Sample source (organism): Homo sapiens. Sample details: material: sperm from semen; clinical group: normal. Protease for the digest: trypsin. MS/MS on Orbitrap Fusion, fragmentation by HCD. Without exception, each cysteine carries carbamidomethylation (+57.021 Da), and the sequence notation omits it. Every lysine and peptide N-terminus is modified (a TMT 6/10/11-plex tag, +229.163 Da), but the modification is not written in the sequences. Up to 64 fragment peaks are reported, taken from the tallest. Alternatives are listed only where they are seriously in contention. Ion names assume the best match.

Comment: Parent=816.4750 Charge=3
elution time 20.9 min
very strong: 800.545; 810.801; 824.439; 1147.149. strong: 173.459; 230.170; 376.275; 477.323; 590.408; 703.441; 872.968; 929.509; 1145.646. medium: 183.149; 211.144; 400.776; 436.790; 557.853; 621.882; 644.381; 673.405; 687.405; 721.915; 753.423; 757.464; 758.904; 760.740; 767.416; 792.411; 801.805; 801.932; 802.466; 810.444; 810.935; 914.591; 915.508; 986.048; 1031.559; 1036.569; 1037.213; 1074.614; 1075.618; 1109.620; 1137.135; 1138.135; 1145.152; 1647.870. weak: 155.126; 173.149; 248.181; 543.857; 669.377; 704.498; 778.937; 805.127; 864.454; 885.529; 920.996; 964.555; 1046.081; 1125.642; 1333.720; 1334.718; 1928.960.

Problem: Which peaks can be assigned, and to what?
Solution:
376.275 y1
477.323 y2
590.408 y3
800.545 y5
400.776 y5^2
914.591 y6
1074.614 y7
1333.720 y9
436.790 b3^2
557.853 b5^2
621.882 b6^2
687.405 b7^2
767.416 b8^2
1647.870 b9
824.439 b9^2
872.968 b10^2
929.509 b11^2
986.048 b12^2
1036.569 b13^2
758.904 b8-NH3^2
864.454 b10-NH3^2
920.996 b11-NH3^2
810.801 prec-NH3^3
183.149 internal PI-CO
211.144 internal PI
230.170 tag ion
1075.618 y7 M+1
1334.718 y9 M+1

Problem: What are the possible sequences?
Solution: RKELEQMCNPIITK
Assignment confidence: 99%